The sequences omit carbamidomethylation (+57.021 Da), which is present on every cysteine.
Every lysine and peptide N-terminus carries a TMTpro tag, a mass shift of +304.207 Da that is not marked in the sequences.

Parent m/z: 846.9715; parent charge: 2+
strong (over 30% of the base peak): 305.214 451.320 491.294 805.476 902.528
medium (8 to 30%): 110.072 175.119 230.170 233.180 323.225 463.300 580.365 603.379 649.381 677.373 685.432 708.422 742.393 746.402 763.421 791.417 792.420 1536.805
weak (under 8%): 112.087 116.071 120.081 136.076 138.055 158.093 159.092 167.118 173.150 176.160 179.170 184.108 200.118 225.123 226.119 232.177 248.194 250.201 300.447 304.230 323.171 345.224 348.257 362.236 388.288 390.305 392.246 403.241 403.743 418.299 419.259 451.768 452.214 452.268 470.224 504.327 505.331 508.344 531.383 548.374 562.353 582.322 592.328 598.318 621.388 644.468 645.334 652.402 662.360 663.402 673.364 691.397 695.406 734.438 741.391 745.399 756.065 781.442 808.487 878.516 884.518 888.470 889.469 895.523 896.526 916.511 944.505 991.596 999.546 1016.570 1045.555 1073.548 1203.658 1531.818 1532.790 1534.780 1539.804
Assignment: WWNPPQEK (prob. 99%)
Formula: C68[13C]14H119N15[15N]4O19
Calculated mass: 1691.9281 Da
Bonds covered: 7 of 7
Taxon: Homo sapiens
Measured neutral mass: 1691.928 Da
Order not shown by the fragments: none
Peak labels: 159.092 = imm. W, 226.119 = int(PQ), 305.214 = cleaved tag, 323.171 = int(PPQ), 403.241 = y4^2+, 451.320 = y1, 451.768 = y5^2+, 452.214 = int(PPQE), 463.300 = a1, 491.294 = b1, 562.353 = y2-H2O, 580.365 = y2, 649.381 = a2, 677.373 = b2, 691.397 = y3-NH3, 708.422 = y3, 763.421 = a3, 791.417 = b3, 805.476 = y4, 884.518 = y5-H2O, 888.470 = b4, 902.528 = y5, 999.546 = y6-NH3, 1016.570 = y6

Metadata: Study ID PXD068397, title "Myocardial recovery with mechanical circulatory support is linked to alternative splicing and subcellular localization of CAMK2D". Source species: Homo sapiens. Proteins were cut into peptides with trypsin. The experiment used Q Exactive HF-X as its mass spectrometer. The peak lists were processed by MaxQuant, which moves fragments of known charge to their 1+ m/z.